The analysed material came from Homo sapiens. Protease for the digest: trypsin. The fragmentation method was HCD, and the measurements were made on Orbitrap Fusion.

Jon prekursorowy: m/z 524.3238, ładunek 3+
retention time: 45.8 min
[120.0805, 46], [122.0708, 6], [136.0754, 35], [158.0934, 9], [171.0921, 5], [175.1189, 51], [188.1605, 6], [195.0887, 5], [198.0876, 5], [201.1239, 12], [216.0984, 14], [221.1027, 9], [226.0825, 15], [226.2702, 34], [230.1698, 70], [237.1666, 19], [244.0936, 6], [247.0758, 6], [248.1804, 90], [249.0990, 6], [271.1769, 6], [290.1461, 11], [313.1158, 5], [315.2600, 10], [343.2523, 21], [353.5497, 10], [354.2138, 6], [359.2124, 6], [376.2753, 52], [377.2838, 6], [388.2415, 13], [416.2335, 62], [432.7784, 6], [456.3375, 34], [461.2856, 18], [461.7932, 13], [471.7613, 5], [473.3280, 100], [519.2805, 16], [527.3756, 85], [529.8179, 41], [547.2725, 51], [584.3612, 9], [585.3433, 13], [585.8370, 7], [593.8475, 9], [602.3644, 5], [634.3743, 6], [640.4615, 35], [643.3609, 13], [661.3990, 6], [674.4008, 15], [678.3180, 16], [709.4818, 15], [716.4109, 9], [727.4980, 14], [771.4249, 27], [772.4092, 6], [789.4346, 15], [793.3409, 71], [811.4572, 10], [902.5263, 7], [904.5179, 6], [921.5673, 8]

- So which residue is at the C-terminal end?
  Lysine, i.e. K.

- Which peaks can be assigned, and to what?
  376.2753 (y1 +K[TMT6plex]); 473.3280 (y2 +P); 237.1666 (y2++); 602.3644 (y3 +E); 716.4109 (y4 +N); 343.2523 (b1 +[TMT6plex]-I); 456.3375 (b2 +L); 527.3756 (b3 +A); 640.4615 (b4 +L); 727.4980 (b5 +S); 584.3612 (y3-H2O); 585.3433 (y3-NH3); 709.4818 (b5-H2O); 315.2600 (a1); 230.1698 (tag ion)

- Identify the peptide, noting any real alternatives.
  [TMT6plex]-ILALSQNEPK[TMT6plex] (confident, 99%)

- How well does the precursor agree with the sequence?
  With a calculated m/z of 524.3238, the error comes to 0.0 ppm.